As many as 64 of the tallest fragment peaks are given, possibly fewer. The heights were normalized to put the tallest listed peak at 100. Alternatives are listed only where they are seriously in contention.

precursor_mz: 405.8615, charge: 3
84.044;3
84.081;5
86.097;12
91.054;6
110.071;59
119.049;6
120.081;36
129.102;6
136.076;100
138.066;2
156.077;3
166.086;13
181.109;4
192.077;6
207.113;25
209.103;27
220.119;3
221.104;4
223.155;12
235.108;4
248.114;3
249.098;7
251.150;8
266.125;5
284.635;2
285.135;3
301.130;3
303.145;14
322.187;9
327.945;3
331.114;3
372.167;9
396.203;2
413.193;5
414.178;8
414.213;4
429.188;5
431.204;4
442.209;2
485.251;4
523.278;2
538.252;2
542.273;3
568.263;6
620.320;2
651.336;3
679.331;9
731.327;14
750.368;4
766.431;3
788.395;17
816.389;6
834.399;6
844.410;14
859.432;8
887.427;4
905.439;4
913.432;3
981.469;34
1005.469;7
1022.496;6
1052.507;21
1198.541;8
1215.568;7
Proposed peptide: YAHIYHQHF
Reliability: 99%
Modifications: none
Calculated monoisotopic mass: 1214.5621 Da
Precursor error: +0.4 ppm
Bond coverage: 8 of 8
Stretches of unproven order: none
Assignments: 136.076 = Y immonium, 110.071 = H immonium, 120.081 = F immonium, 981.469 = y7, 209.103 = AH internal, 207.113 = a2, 1052.507 = y8, 731.327 = y5, 303.145 = y2, 844.410 = y6, 166.086 = y1, 223.155 = HI-CO internal, 86.097 = L/I immonium, 372.167 = b3, 322.187 = AHI internal, 251.150 = HI internal, 414.178 = y3-NH3, 1215.568 = precursor, 568.263 = y4, 266.125 = HQ internal, 429.188 = YHQ internal, 413.193 = y3-H2O, 235.108 = b2, 181.109 = AH-CO internal, 414.213 = HIY internal, 485.251 = b4, 431.204 = y3, 542.273 = IYHQ internal, 301.130 = YH internal, 285.135 = y2-H2O, 84.044 = Q-NH3 immonium, 913.432 = b7, 284.635 = y4(2+)

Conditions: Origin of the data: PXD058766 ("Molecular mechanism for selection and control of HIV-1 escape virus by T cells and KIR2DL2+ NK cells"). Species in the dataset: Homo sapiens and Human immunodeficiency virus 1. The study examines how HLA-C*12:02-restricted CD8+ T cells select an HIV-1 Pol escape mutant (PolV472A) and how KIR2DL2+ NK cells recognise cells infected with it. HLA class I immunopeptidomes were profiled from CD4.221-C*12:02 cells infected with wild-type NL4-3 or the PolV472A mutant virus, each sample split into odd and even HPLC fraction pools. Protease: none. Measurements were performed with Q Exactive HF as the instrument.